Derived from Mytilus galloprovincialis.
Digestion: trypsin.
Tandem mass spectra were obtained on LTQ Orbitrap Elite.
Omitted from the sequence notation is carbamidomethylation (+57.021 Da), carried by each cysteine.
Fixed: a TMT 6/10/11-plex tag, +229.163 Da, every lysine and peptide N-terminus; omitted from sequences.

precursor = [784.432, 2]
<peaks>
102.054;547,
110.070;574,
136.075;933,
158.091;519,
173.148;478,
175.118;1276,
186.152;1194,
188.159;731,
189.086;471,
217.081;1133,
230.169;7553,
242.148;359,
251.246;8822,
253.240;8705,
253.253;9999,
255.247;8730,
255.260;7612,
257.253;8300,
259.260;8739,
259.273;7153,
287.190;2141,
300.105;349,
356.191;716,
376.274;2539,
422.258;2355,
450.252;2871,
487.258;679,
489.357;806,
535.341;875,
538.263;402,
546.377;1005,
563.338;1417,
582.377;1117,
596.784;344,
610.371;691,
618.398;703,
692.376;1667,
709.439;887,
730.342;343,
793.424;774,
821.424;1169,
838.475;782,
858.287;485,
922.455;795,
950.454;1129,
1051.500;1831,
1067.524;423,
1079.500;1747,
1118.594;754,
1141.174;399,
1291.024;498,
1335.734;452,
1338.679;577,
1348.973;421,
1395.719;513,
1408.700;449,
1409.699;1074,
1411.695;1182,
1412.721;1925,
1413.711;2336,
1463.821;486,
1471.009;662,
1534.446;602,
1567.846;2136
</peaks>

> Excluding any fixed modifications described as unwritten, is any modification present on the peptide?
No, nothing to report.

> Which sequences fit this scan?
1) GYLEEEEIK, 0.99

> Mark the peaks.
102.054 = imm. E; 136.075 = imm. Y; 230.169 = whole tag; 287.190 = b1; 376.274 = y1; 422.258 = a2; 450.252 = b2; 489.357 = y2; 535.341 = a3; 563.338 = b3; 618.398 = y3; 692.376 = b4; 793.424 = a5; 821.424 = b5; 950.454 = b6; 1079.500 = b7; 1118.594 = y7; 1567.846 = parent

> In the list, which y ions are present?
y1, y2, y3 and y7.

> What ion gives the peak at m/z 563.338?
The peak at m/z 563.338 is the ion b3, which here means the first 3 residues (GYL), charge 1+.

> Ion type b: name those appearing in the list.
b1, b2, b3, b4, b5, b6 and b7.